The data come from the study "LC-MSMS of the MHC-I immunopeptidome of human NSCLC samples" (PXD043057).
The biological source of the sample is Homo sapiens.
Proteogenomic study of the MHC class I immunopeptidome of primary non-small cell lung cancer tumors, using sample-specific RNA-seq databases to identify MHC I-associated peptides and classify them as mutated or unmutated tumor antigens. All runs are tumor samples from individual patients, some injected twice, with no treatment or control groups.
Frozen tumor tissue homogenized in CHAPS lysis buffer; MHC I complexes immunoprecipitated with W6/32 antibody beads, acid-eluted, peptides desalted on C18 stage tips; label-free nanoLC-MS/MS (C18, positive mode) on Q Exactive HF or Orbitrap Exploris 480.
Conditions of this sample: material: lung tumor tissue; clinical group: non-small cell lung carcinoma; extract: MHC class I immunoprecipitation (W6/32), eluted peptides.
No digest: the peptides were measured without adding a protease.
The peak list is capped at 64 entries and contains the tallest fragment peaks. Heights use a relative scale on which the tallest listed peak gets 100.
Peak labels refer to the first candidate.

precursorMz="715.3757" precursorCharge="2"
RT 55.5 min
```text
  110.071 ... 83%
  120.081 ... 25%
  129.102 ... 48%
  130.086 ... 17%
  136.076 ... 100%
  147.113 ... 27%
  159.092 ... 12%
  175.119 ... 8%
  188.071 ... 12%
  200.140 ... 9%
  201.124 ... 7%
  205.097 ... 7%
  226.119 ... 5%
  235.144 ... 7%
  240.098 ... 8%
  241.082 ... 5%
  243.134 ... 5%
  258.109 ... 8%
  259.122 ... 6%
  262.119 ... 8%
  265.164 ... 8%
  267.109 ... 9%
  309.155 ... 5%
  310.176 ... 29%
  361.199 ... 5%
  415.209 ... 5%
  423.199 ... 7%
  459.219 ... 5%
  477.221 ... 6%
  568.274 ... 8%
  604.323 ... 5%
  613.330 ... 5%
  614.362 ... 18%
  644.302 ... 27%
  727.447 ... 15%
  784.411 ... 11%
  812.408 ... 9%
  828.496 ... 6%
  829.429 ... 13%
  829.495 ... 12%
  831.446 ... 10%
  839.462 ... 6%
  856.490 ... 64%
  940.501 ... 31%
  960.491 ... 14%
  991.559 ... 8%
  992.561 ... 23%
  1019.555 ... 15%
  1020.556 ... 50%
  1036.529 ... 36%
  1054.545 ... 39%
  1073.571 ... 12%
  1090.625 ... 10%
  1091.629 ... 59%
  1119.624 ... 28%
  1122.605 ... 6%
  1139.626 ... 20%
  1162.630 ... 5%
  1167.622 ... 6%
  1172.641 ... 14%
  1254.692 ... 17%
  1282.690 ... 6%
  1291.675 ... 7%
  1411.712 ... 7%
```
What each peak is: y(1) +W at 205.10; y(2) +R at 361.20; y(4) +KD at 604.32; y(6) +NL at 831.45; y(7) +E at 960.49; y(8) +L at 1073.57; y(9) +V at 1172.64; b(2) +QE at 258.11; b(10)++ at 613.33; b(2)-H2O at 240.10; b(2)-NH3 at 241.08; Imm-W at 159.09
Top hit: QEVLENLKDRW
Match confidence: 0.90
Close rivals: none
PTMs: none; Elemental formula: C63H100N18O20; Matched intensity: 10%; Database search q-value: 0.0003; Species: Homo sapiens; Precursor neutral mass: 1428.737 Da; Order not shown by the fragments: Q1-E2, N6-L7, K8-D9
Probably co-isolated: HEERFLKNIGW, 2+, precursor 714.87. Ions: y(2) at 262.12; b(2) at 267.11; b(6) at 812.41; b(7) at 940.50; b(8) at 1054.55; y(9) at 1162.63; b(9) at 1167.62; y(10) at 1291.68